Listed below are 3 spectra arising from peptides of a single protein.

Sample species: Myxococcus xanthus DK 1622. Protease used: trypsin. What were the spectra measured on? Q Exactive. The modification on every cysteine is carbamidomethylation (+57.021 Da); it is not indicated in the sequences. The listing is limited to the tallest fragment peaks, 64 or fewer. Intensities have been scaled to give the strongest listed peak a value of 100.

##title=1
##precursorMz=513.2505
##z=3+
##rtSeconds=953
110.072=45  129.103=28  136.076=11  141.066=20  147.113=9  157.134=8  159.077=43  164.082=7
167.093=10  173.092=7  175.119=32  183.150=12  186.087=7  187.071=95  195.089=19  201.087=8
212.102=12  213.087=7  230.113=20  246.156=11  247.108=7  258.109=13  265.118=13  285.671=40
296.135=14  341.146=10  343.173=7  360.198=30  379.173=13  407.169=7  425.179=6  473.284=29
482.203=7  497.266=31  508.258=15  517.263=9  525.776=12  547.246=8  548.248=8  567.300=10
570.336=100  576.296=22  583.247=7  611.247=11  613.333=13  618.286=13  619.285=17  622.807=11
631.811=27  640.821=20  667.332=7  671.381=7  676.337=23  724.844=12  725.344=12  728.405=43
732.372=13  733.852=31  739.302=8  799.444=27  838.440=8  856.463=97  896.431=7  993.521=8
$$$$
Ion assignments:
570.336,y5
856.463,y9
187.071,b2
110.072,imm. H
159.077,a2
728.405,y7
285.671,y5^2
175.119,y1
497.266,y10^2
733.852,y15^2
360.198,y3
473.284,y4
799.444,y8
631.811,y13-H2O^2
676.337,y14^2
576.296,y12^2
640.821,y13^2
230.113,a3
195.089,GH internal
296.135,TGH internal
258.109,b3
525.776,y11^2
725.344,y15-NH3^2
724.844,y15-H2O^2
246.156,y2
167.093,GH-CO internal
567.300,y12-H2O^2
517.263,y11-NH3^2
739.302,b8
201.087,AE internal
993.521,y10
667.332,y14-H2O^2
173.092,AE-CO internal
343.173,y3-NH3
186.087,NA internal
671.381,y6
425.179,b10-H2O^2
Candidate peptides:
- AN(+0.98)AETGHGAGTPLNAR, probability 0.99

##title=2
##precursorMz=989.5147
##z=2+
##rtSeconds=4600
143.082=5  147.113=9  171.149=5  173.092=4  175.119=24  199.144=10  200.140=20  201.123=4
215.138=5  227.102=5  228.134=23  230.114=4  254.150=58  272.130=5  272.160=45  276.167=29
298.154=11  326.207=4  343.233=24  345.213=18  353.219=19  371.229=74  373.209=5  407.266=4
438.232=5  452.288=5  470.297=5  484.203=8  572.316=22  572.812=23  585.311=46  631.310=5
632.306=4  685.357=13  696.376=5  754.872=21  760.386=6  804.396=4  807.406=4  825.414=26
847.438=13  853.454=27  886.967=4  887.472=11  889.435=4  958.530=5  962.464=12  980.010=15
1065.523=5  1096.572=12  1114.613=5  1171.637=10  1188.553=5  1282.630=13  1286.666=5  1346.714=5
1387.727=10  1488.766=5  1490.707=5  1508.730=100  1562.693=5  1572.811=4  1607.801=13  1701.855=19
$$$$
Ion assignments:
1508.730,y14
371.229,b4
254.150,b3-H2O
272.160,b3
825.414,y7
343.233,a4
754.872,y14^2
353.219,b4-H2O
345.213,y3
1607.801,y15
1096.572,y10
199.144,VV internal
147.113,y1
484.203,PEGEA internal
696.376,y6
452.288,b5-H2O
1490.707,y14-H2O
227.102,PE internal
470.297,b5
171.149,VV-CO internal
804.396,y15^2
807.406,y7-H2O
173.092,b2
201.123,TV internal
Candidate peptides:
- ATVVVPEGEASIQ(+0.98)GFFPTK, probability 0.99

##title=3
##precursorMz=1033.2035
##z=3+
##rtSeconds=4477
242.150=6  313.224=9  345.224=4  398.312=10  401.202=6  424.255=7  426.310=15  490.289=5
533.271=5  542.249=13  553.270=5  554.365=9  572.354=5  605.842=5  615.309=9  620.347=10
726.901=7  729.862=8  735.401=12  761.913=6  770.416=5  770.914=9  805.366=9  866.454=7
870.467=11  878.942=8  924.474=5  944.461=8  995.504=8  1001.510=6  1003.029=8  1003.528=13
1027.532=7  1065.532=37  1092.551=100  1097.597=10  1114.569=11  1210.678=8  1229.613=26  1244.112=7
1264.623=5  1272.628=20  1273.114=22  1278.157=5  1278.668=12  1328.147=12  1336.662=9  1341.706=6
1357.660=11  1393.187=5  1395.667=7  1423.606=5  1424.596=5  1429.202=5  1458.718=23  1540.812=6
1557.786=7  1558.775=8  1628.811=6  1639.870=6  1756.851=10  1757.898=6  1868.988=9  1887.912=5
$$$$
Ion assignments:
1092.551,y10
1229.613,y11
1458.718,y13
1272.628,y26^2
426.310,b4
1003.528,b21^2
1328.147,y27-NH3^2
1114.569,y22^2
870.467,b9
1357.660,y12
1097.597,b12
398.312,a4
1336.662,y27^2
770.914,b17^2
1868.988,b20
554.365,b5
615.309,y11^2
313.224,b3
1210.678,b13
995.504,y9
729.862,y13^2
878.942,y17^2
944.461,y18^2
1027.532,p-NH3^3
1244.112,y25^2
866.454,y8
1557.786,y14
1540.812,b17
1628.811,y15
1639.870,b18
761.913,b17-H2O^2
242.150,IQ internal
1341.706,b14
1887.912,y18
572.354,y6
605.842,b13^2
1393.187,y28^2
345.224,y3
Candidate peptides:
- KLAIQGGSN(+0.98)GGLLMGAAVTQHPEMYGAVVAR, probability 0.95

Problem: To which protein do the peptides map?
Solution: prolyl oligopeptidase (MXAN_3129, Q1D7P1).

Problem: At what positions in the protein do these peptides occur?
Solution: ATVVVPEGEASIQGFFPTK (354-372), KLAIQGGSNGGLLMGAAVTQHPEMYGAVVAR (569-599), ANAETGHGAGTPLNAR (688-703).

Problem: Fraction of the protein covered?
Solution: Coverage = 66/735 residues = 9%.